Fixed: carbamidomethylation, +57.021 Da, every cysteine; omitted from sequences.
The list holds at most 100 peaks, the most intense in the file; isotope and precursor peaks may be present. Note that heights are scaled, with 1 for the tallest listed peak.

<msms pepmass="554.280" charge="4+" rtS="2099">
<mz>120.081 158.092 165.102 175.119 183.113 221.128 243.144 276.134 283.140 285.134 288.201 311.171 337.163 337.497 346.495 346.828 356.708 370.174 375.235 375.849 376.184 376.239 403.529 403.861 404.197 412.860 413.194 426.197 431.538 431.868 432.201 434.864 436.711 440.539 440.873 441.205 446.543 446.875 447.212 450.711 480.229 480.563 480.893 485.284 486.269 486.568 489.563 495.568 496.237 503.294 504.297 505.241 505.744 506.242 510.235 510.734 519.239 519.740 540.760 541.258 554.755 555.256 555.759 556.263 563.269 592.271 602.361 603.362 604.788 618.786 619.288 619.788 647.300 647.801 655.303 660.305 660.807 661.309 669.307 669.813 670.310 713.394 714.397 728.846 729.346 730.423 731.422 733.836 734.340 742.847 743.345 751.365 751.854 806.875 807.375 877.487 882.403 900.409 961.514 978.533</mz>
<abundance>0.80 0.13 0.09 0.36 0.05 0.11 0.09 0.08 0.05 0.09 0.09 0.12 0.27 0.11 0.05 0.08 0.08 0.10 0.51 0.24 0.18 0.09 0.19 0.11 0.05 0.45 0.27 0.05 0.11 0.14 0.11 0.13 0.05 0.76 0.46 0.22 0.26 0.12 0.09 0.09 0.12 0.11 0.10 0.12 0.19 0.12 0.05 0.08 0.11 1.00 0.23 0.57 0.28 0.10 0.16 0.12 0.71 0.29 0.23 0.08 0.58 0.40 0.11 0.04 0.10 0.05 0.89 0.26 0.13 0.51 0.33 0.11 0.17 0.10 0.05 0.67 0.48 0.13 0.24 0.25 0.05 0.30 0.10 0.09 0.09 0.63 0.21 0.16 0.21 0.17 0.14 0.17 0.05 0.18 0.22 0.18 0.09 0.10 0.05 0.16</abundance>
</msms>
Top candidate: HFREWGSHAQTFQVQSIR
Est. probability: 0.99
Mods: none
Chemical formula: C99H144N32O27
Calculated mass: 2213.0879 Da
Species: Bos taurus
Precursor neutral mass: 2213.091 Da
Order not fixed by the main ion series: H1-F2, R3-S7
Assigned peaks:
* 503.294 = y4
* 602.361 = y5
* 120.081 = imm(F)
* 519.239 = b8 2+
* 660.305 = b11-H2O 2+
* 730.423 = y6
* 505.241 = internal-QTFQ
* 618.786 = b10 2+
* 375.235 = y3
* 660.807 = b11-H2O 2+ M+1
* 412.860 = b10 3+
* 175.119 = y1
* 619.288 = b10 2+ M+1
* 713.394 = y6-NH3
* 519.740 = b8 2+ M+1
* 337.163 = internal-HAQ
* 413.194 = b10 3+ M+1
* 446.543 = b11 3+
* 603.362 = y5 M+1
* 669.813 = b11 2+ M+1
* 669.307 = b11 2+
* 504.297 = y4 M+1
* 807.375 = b13 2+ M+1
* 731.422 = y6 M+1
* 734.340 = b12-NH3 2+
* 486.269 = y4-NH3
* 806.875 = b13 2+
* 877.487 = y7
* 742.847 = b12 2+
* 978.533 = y8
* 733.836 = b12-H2O 2+
* 510.235 = b8-H2O 2+
* 743.345 = b12 2+ M+1
* 158.092 = y1-NH3
* 661.309 = b11-H2O 2+ M+2
* 446.875 = b11 3+ M+1
* 510.734 = b8-H2O 2+ M+1
* 485.284 = y4-H2O
* 619.788 = b10 2+ M+2
* 506.242 = internal-QTFQ M+1
* 900.409 = b7
* 370.174 = b9 3+
* 714.397 = y6-NH3 M+1
* 447.212 = b11 3+ M+2
* 450.711 = b7 2+
* 376.239 = y3 M+1
* 285.134 = b2
* 882.403 = b7-H2O
* 288.201 = y2
* 243.144 = y4-H2O 2+
* 356.708 = y6-H2O 2+
* 276.134 = internal-FQ
* 495.568 = b12 3+
* 346.495 = b8 3+
* 670.310 = b11 2+ M+2
* 961.514 = y8-NH3

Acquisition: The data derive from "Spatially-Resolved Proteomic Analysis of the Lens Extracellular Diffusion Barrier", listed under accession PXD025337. The sample is from Bos taurus. Protease: trypsin. MS instrument: Q Exactive Plus | fragmentation: HCD.